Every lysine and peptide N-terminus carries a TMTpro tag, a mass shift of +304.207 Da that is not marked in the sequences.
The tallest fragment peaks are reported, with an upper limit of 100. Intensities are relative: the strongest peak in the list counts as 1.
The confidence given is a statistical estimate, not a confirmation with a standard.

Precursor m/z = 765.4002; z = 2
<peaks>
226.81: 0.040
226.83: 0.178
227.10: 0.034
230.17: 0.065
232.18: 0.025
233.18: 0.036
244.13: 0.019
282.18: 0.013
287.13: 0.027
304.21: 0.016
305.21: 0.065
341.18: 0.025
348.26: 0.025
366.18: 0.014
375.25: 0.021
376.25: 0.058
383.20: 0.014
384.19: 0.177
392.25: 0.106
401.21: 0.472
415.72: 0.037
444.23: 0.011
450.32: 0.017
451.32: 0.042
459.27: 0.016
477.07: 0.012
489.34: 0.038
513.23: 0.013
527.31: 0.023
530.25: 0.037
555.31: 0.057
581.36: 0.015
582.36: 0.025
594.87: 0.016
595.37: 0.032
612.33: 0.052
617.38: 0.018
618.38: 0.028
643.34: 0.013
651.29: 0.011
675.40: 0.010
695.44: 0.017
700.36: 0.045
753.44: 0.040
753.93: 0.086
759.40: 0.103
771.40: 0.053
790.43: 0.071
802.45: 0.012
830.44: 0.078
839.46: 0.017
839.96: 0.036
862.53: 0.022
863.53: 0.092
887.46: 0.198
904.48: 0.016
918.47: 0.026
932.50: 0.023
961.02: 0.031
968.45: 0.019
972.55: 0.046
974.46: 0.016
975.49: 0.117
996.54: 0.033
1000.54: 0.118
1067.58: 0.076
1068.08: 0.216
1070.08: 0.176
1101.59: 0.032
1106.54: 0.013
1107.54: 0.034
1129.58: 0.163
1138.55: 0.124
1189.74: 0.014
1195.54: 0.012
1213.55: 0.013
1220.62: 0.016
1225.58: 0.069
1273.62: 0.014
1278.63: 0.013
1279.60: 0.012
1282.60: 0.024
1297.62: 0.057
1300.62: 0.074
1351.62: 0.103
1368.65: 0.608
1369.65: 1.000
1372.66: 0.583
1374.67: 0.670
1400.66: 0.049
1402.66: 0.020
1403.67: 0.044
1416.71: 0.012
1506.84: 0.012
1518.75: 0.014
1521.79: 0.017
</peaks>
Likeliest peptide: SYGFAGLEPER
Estimated confidence: 99%
Mods: only the fixed ones
Elemental formula: C63[13C]7H105N15[15N]2O21
Calculated monoisotopic mass: 1528.7846 Da
Precursor mass error: +0.8 ppm
Backbone bonds with an ion: 8 of 10
Species: Bdellovibrio bacteriovorus
Observed mass: 1528.786 Da
Order not shown by the fragments: P9-R11
Assignments: {"401.21": "y_3", "530.25": "y_4", "643.34": "y_5", "700.36": "y_6", "771.40": "y_7", "918.47": "y_8", "975.49": "y_9", "1138.55": "y_10", "392.25": "b_1", "555.31": "b_2", "612.33": "b_3", "759.40": "b_4", "830.44": "b_5", "887.46": "b_6", "1000.54": "b_7", "1129.58": "b_8", "287.13": "y_2-NH3", "383.20": "y_3-H2O", "384.19": "y_3-NH3", "513.23": "y_4-NH3", "527.31": "a_2", "972.55": "a_7", "1101.59": "a_8", "305.21": "whole tag"}
Further peaks fit a co-eluting peptide: ALEGDTSEIGRPAIMK/3 at m/z 766.10, with y_1 451.32, b_2 489.34, y_2 582.36, b_3 618.38, b_4 675.40, y_3 695.44, b_5 790.43, y_5 863.53, b_8 1107.54, y_8 1189.74

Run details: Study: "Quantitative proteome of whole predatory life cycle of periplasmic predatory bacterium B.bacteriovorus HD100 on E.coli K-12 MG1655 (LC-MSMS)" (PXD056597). Sample organism: Bdellovibrio bacteriovorus HD100. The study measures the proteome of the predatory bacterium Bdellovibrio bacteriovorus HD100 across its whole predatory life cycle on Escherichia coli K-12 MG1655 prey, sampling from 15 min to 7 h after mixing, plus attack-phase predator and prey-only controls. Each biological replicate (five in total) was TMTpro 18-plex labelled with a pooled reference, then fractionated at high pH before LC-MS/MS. Sample details: strain: HD100 and K-12 MG1655; material: cell pellet; genotype: wild type; medium: Ca/HEPES buffer. Digestion protease: trypsin. These spectra were measured on Orbitrap Fusion Lumos.